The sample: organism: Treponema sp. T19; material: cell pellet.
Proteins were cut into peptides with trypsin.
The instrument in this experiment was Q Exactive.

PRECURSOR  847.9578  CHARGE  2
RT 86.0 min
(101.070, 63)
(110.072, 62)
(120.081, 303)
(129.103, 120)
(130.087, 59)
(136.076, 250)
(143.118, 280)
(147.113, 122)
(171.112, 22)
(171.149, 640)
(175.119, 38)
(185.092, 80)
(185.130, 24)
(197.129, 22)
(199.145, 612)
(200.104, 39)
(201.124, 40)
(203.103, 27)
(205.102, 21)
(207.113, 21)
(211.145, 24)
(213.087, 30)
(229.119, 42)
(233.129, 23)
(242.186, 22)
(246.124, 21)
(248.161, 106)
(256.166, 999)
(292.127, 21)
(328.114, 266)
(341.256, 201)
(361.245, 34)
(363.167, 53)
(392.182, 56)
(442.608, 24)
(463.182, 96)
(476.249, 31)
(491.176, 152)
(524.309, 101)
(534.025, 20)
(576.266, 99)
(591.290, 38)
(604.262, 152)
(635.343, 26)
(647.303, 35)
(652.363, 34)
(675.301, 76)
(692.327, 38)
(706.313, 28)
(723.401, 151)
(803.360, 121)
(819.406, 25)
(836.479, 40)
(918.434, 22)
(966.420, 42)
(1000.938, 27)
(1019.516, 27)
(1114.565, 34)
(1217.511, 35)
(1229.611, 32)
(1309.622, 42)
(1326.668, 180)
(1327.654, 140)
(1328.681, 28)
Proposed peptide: VVGIPDDYLAQYLTK (prob. 99%)
Modifications: none
Mass error: +4.9 ppm
Explained intensity: 75%
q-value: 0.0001
Protein: protein-glutamate O-methyltransferase (HMPREF9195_01479, A0AA87NST8)
Position in protein: 162-176
Ion assignments: b3 = 256.166 | a2 = 171.149 | b2 = 199.145 | GI-CO internal = 143.118 | PDD internal = 328.114 | Imm-Y = 136.076 | y11 = 1326.668 | PDDY internal = 491.176 | PDDYL internal = 604.262 | y6 = 723.401 | y1 = 147.113 | y1-H2O = 129.103 | y2 = 248.161 | y4 = 524.309 | PD-CO internal = 185.092 | PDDYLA internal = 675.301 | Imm-Q = 101.070 | y1-NH3 = 130.087 | DYL internal = 392.182 | AQY internal = 363.167 | y11-NH3 = 1309.622 | y7 = 836.479 | AQ internal = 200.104 | y5 = 652.363 | y3 = 361.245 | y9 = 1114.565 | y10 = 1229.611 | YLAQ internal = 476.249 | PD internal = 213.087 | y5-NH3 = 635.343 | IP internal = 211.145 | LA internal = 185.130 | GI internal = 171.112 | QY internal = 292.127